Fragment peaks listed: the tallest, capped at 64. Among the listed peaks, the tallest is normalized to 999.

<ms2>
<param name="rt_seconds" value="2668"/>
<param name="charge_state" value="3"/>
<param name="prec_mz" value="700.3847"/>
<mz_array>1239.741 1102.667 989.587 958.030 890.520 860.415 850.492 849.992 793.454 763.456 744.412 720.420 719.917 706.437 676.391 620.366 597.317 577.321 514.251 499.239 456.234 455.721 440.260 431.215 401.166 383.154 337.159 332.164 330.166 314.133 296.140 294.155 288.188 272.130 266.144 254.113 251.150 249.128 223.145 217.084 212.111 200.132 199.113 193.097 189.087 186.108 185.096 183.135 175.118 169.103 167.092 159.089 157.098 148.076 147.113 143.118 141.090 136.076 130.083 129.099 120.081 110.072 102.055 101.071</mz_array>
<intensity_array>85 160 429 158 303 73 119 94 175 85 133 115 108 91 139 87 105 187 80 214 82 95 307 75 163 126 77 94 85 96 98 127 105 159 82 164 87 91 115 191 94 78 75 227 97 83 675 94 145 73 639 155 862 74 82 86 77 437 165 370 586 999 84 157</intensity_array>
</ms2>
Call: SPSELFAQHIVTIVHH(cam)VK (confidence 0.70); alternatively something unlisted (confidence 0.30)
Measured neutral mass: 2098.132 Da
Marked peaks: 101.071 (immonium Q), 102.055 (immonium E), 110.072 (immonium H), 120.081 (immonium F), 147.113 (y1), 157.098 (a2), 189.087 (int(SE-CO)), 217.084 (int(SE)), 251.150 (int(HI)), 254.113 (b3-H2O), 294.155 (int(H(cam)V)), 314.133 (int(PSE)), 330.166 (int(SEL)), 337.159 (int(AQH)), 383.154 (b4-H2O), 401.166 (b4), 431.215 (int(VHH(cam))), 440.260 (y3), 499.239 (b9 2+), 514.251 (b5), 577.321 (y4), 620.366 (y10 2+), 676.391 (y5), 719.917 (y12 2+), 720.420 (y12 2+ isotope), 793.454 (y13 2+), 849.992 (y14 2+), 850.492 (y14 2+ isotope), 860.415 (b8), 890.520 (y7), 958.030 (y16 2+), 989.587 (y8), 1102.667 (y9), 1239.741 (y10)

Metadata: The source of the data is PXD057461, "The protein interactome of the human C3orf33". Material from Homo sapiens was analysed. Conditions of this sample: strain: U2OS; material: cells; genotype: stable expression of 3xFlag-tagged C3orf33; treatment: anti-Flag affinity purification; medium: DMEM high glucose with 10% FBS; extract: anti-Flag bead eluate (3xFlag peptide competition). Digestion enzyme: trypsin. Measurements were performed with Q Exactive as the instrument.